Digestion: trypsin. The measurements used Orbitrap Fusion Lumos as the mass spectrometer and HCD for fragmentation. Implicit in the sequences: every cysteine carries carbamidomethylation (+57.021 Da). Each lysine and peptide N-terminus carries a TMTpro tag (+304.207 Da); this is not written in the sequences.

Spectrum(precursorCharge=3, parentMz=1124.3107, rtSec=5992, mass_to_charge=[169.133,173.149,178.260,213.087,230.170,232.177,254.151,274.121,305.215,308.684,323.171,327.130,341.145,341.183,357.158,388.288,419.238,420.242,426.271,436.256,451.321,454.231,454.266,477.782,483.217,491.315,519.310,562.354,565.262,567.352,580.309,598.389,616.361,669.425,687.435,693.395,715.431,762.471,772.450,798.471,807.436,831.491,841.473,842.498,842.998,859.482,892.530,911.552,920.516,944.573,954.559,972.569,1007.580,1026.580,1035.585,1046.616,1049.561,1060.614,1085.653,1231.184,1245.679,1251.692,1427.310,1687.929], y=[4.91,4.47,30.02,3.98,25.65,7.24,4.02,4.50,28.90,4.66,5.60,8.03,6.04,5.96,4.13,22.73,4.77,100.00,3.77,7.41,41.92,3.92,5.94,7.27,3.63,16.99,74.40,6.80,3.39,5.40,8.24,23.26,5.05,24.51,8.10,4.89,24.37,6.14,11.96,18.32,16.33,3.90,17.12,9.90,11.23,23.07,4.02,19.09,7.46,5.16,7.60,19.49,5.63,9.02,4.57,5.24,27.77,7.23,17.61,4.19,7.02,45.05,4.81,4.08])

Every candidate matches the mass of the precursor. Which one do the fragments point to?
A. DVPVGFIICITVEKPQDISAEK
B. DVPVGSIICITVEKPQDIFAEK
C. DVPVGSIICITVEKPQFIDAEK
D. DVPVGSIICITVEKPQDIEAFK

Option: D; peptide: DVPVGSIICITVEKPQDIEAFK.

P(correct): 99%
Explained peaks:
internal PVG 254.15
internal IC 274.12
intact tag 305.22
internal PQD 341.15
internal PVGS 341.18
b1 420.24
y1 451.32
internal PQDI 454.23
internal PVGSI 454.27
a2 491.32
b2 519.31
internal EK 562.35
internal PVGSII 567.35
y2 598.39
b3 616.36
y3 669.43
a4 687.44
b4 715.43
internal TVEK 762.47
b5 772.45
y4 798.47
a6 831.49
b6-18 841.47
y9^2 842.50
y9^2 iso1 843.00
b6 859.48
y5 911.55
a7 944.57
b7-18 954.56
b7 972.57
y6 1026.58
b14^2 1060.61
b8 1085.65
b9 1245.68
y8 1251.69
b13 1687.93